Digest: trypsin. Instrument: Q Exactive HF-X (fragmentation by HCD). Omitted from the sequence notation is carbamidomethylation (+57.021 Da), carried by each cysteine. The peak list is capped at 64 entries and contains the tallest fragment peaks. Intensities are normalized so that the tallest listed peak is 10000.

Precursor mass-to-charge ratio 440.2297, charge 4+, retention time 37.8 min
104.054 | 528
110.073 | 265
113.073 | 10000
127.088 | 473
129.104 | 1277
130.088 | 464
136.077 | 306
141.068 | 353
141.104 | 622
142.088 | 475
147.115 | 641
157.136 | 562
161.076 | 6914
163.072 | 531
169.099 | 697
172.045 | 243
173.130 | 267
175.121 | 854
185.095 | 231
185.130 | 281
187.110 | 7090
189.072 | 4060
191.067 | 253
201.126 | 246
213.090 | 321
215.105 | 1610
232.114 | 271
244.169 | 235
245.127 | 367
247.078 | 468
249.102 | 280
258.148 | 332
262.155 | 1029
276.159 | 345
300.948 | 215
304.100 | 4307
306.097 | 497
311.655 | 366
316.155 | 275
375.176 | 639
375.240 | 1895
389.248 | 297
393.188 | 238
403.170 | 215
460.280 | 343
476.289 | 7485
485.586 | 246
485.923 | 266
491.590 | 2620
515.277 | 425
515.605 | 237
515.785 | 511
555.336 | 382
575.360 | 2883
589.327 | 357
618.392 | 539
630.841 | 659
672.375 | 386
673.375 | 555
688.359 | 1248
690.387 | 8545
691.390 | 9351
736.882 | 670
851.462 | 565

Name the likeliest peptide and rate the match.
#1 DVAPDSGHKYVEALEK | 0.99

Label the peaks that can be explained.
y1: 147.115
y2: 276.159
y3: 389.248
y4: 460.280
y5: 589.327
y7: 851.462
y11^2+: 630.841
y12^2+: 688.359
y13^2+: 736.882
y13^3+: 491.590
b2: 215.105
y1-H2O: 129.104
y1-NH3: 130.088
a2: 187.110
a3: 258.148
immonium H: 110.073
immonium Y: 136.077
Probable co-eluting peptide: GMDVTLSR [z=2] - y1 175.121, b2 189.072, y2 262.155, b3 304.100, y3 375.240, b4 403.170, y4 476.289, y5 575.360, y6 690.387